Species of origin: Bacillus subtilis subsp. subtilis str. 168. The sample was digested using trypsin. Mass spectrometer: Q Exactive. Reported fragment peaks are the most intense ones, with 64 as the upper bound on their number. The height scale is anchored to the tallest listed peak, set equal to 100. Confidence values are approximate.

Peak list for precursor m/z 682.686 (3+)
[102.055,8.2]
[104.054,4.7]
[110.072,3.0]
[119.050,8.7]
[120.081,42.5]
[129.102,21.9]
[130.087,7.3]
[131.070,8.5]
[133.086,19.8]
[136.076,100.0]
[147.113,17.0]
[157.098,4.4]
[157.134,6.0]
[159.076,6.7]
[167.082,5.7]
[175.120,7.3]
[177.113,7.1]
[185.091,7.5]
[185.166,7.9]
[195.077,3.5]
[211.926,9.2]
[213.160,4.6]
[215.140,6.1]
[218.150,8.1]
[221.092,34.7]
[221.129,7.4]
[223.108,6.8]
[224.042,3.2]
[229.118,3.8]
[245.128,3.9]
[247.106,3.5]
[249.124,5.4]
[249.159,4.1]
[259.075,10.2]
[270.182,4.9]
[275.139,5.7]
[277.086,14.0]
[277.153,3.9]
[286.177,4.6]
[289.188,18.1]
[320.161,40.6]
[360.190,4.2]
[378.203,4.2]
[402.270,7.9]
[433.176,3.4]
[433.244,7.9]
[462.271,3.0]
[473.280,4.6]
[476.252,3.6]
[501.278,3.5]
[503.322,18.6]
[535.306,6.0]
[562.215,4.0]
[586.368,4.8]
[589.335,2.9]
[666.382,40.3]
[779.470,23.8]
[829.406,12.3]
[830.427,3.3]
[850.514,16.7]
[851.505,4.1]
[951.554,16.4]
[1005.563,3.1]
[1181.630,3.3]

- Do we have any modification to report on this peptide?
  Yes, specifically oxidation on M8.

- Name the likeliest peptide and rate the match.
  YGVLGVEM[+15.9949]ETTALYTLAAK
Reliability: 99%

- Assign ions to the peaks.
  102.06 -> imm. E | 104.05 -> imm. M | 129.10 -> y1-H2O | 130.09 -> y1-NH3 | 136.08 -> imm. Y | 147.11 -> y1 | 157.10 -> int(GV) | 185.17 -> int(VL-CO) | 213.16 -> int(VL) | 215.14 -> int(TL) | 218.15 -> y2 | 221.09 -> b2 | 229.12 -> int(VE) | 249.16 -> int(LY-CO) | 259.08 -> int(EM[+15.9949]-H2O) | 270.18 -> int(GVL) | 277.09 -> int(EM[+15.9949]) | 277.15 -> int(LY) | 286.18 -> int(TAL) | 289.19 -> y3 | 320.16 -> b3 | 360.19 -> int(LYT-H2O) | 378.20 -> int(LYT) | 402.27 -> y4 | 433.18 -> int(GVEM[+15.9949]) | 433.24 -> b4 | 503.32 -> y5 | 589.34 -> b6 | 666.38 -> y6 | 779.47 -> y7 | 850.51 -> y8 | 951.55 -> y9 | 1181.63 -> y11

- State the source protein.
  Purine nucleoside phosphorylase DeoD-type (deoD, O34925), residues 172 to 190.

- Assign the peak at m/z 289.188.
  m/z 289.188 corresponds to y3, i.e. the last 3 residues (AAK), charge 1+.

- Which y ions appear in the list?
  y1, y2, y3, y4, y5, y6, y7, y8, y9 and y11.